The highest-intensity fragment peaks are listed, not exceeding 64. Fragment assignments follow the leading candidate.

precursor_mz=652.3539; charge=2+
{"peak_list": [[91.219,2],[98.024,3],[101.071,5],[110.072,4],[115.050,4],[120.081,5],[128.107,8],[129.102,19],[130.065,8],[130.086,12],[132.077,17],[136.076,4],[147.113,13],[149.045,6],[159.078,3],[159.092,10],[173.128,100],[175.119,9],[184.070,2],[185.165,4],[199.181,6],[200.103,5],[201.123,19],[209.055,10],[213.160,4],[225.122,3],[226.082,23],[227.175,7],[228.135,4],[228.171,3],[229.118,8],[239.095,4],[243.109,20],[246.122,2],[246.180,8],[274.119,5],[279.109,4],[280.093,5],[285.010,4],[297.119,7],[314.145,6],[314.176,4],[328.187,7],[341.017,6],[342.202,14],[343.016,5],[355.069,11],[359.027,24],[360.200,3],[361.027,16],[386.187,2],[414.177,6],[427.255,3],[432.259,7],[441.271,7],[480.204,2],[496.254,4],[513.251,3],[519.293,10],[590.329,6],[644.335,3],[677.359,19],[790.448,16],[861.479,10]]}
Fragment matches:
mz,ion
147.113,y1
246.180,y2
432.259,y3
519.293,y4
590.329,y5
677.359,y6
790.448,y7
861.479,y8
201.123,b2
129.102,y1-H2O
130.086,y1-NH3
228.171,y2-H2O
496.254,b5-H2O
173.128,a2
200.103,QA internal
228.135,IN internal
243.109,NQ internal
246.122,SW-CO internal
274.119,SW internal
314.145,NQA internal
101.071,Q immonium
159.092,W immonium
Possible sequences:
- SINQALSASWVK: secure
Formula: C58H94N16O18
Error: +0.0 ppm
Share of listed intensity explained: 52%
Bonds covered: 9 of 11
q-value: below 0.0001
Source protein: serine-type D-Ala-D-Ala carboxypeptidase (BG04_1702, A0A0B6AP99)
Organism: Priestia megaterium
Neutral mass: 1302.693 Da

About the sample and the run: Organism(s): Priestia megaterium NBRC 15308 = ATCC 14581. Experimental condition: strain: NBRC 15308 (ATCC 14581). Proteins were subjected to digestion with trypsin. The peptides were measured on Q Exactive.